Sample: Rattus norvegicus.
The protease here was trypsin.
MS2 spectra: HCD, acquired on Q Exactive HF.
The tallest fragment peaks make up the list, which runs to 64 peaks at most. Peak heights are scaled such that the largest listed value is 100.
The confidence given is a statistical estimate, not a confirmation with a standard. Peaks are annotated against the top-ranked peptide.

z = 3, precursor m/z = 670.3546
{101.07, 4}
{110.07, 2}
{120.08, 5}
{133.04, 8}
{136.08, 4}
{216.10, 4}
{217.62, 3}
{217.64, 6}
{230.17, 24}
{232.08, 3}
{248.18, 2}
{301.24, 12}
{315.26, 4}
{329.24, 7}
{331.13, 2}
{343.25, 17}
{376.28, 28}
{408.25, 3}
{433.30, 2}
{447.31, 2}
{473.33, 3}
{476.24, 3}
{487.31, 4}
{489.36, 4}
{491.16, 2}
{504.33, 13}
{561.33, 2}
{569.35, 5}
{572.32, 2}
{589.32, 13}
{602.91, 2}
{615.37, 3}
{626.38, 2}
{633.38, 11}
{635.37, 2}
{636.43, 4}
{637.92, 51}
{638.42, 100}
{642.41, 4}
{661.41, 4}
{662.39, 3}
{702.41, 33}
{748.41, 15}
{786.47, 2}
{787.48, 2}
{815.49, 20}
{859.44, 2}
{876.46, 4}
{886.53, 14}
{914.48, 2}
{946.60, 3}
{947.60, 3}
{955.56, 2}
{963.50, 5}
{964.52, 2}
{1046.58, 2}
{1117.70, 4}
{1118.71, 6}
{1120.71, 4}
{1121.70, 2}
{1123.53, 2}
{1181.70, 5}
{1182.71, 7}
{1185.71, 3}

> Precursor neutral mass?
Applying (m/z − 1.00728) × 3 yields 2008.042 Da.

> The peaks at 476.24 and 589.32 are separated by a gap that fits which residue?
The residue mass of leucine or isoleucine (L/I) is 113.08, which matches the gap of 113.08.

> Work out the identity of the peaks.
376.28,y1
504.33,y2
633.38,y3
748.41,y4
876.46,y5
963.50,y6
1123.53,y7
476.24,b2
589.32,b3
702.41,b4
815.49,b5
886.53,b6
487.31,y2-NH3
615.37,y3-H2O
859.44,y5-NH3
561.33,a3
331.13,SQD internal
491.16,C(cam)SQD internal
101.07,immonium Q
133.04,immonium C(cam)
230.17,whole tag

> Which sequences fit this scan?
1. (tmt)-DMLLLAC(cam)SQDEQK(tmt)	0.99

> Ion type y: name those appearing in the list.
y1, y2, y3, y4, y5, y6 and y7.

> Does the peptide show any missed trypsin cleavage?
No missed cleavages.

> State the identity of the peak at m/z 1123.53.
m/z: 1123.53 | Ion: y7 | Description: the last 7 residues (CSQDEQK), charge 1+